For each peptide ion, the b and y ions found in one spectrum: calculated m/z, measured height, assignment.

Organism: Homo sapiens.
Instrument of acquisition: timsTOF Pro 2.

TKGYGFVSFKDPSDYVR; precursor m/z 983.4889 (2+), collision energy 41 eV
• 230.150; 66.7 (b(2))
• 654.325; 47.9 (b(6))
• 736.362; 56.2 (y(6))
• 979.484; 95.8 (y(8))
• 987.493; 100.0 (b(9))
• 1213.585; 41.7 (y(10))
• 1230.615; 20.8 (b(11))
• 1529.727; 20.8 (b(14))

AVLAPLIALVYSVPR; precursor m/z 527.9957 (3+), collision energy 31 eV
• 355.234; 55.6 (b(4))
• 458.272; 100.0 (y(4))
• 565.371; 55.6 (b(6))
• 621.336; 86.1 (y(5))
• 720.404; 61.1 (y(6))
• 1017.609; 38.9 (y(9))

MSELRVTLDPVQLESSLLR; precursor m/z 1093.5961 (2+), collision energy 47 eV
• 617.308; 76.4 (b(5))
• 817.478; 48.6 (y(7))
• 930.508; 15.3 (b(8))
• 1045.535; 100.0 (b(9))
• 1141.658; 43.1 (y(10))

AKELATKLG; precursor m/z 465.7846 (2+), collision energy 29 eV
• 317.218; 100.0 (y(3))
• 329.182; 36.4 (b(3))
• 418.266; 48.5 (y(4))
• 442.266; 20.2 (b(4))
• 489.303; 46.5 (y(5))
• 513.303; 13.1 (b(5))
• 602.387; 45.5 (y(6))
• 614.351; 12.1 (b(6))
• 731.430; 54.5 (y(7))
• 742.446; 22.2 (b(7))

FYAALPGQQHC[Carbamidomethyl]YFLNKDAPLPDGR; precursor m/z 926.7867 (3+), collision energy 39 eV
• 311.139; 71.9 (b(2))
• 382.176; 17.5 (b(3))
• 453.213; 57.9 (b(4))
• 566.297; 17.5 (b(5))
• 654.357; 66.7 (y(6))
• 663.350; 36.8 (b(6))
• 671.859; 87.7 (y(12)(2+))
• 725.394; 17.5 (y(7))
• 848.430; 84.2 (b(8))
• 1027.483; 21.1 (b(17)(2+))
• 1058.505; 17.5 (y(18)(2+))
• 1107.031; 91.2 (y(19)(2+))
• 1199.092; 36.8 (y(21)(2+))
• 1505.775; 100.0 (y(13))

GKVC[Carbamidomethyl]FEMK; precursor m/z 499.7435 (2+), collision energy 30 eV
• 278.153; 56.0 (y(2))
• 285.192; 45.5 (b(3))
• 407.196; 58.1 (y(3))
• 554.264; 49.0 (y(4))
• 592.291; 46.1 (b(5))
• 714.295; 100.0 (y(5))
• 721.334; 7.7 (b(6))
• 813.363; 60.8 (y(6))
• 852.374; 42.7 (b(7))

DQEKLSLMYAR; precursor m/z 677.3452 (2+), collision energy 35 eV
• 244.093; 67.8 (b(2))
• 373.135; 23.0 (b(3))
• 409.219; 65.5 (y(3))
• 501.230; 51.7 (b(4))
• 540.260; 67.8 (y(4))
• 614.314; 88.5 (b(5))
• 653.344; 32.2 (y(5))
• 701.346; 100.0 (b(6))
• 740.376; 67.8 (y(6))
• 814.430; 31.0 (b(7))
• 853.460; 97.7 (y(7))
• 981.555; 71.2 (y(8))
• 1110.598; 28.7 (y(9))

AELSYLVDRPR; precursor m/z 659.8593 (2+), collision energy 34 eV
• 201.087; 100.0 (b(2))
• 401.203; 35.0 (b(4))
• 428.273; 88.3 (y(3))
• 543.300; 41.7 (y(4))
• 564.266; 63.3 (b(5))
• 642.368; 85.0 (y(5))
• 918.516; 51.7 (y(7))
• 1005.548; 23.3 (y(8))

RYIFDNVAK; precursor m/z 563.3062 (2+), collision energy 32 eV
• 218.150; 22.1 (y(2))
• 317.218; 9.2 (y(3))
• 320.172; 12.0 (b(2))
• 431.261; 11.1 (y(4))
• 433.256; 53.9 (b(3))
• 546.288; 4.6 (y(5))
• 580.324; 34.1 (b(4))
• 693.357; 27.2 (y(6))
• 695.351; 100.0 (b(5))
• 809.394; 50.2 (b(6))
• 908.462; 15.7 (b(7))
• 969.504; 4.6 (y(8))
• 979.500; 21.2 (b(8))

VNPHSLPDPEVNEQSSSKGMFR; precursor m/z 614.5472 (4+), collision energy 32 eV
• 311.171; 13.2 (b(3))
• 322.187; 13.2 (y(2))
• 448.230; 64.5 (b(4))
• 450.224; 38.2 (y(8)(2+))
• 453.228; 67.1 (y(3))
• 479.243; 94.7 (b(9)(2+))
• 510.249; 79.0 (y(4))
• 514.253; 100.0 (y(9)(2+))
• 535.262; 14.5 (b(5))
• 543.764; 38.2 (b(10)(2+))
• 578.774; 93.4 (y(10)(2+))
• 635.796; 94.7 (y(11)(2+))
• 638.344; 55.3 (y(5))
• 648.346; 76.3 (b(6))
• 685.330; 86.9 (y(12)(2+))
• 725.376; 43.4 (y(6))
• 749.851; 84.2 (y(13)(2+))
• 798.378; 48.7 (y(14)(2+))
• 812.408; 61.9 (y(7))
• 860.426; 35.5 (b(8))
• 899.440; 82.9 (y(8))
• 904.418; 54.0 (y(16)(2+))
• 1027.499; 29.0 (y(9))
• 1156.542; 67.1 (y(10))

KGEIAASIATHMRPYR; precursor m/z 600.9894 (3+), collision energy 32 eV
• 430.221; 58.1 (y(6)(2+))
• 499.287; 48.4 (b(5))
• 516.264; 100.0 (y(8)(2+))
• 572.806; 37.1 (y(9)(2+))
• 616.322; 90.3 (y(10)(2+))
• 651.840; 95.2 (y(11)(2+))
• 687.359; 75.8 (y(12)(2+))
• 770.441; 79.1 (b(8))
• 813.925; 38.7 (b(15)(2+))
• 836.933; 74.2 (y(15)(2+))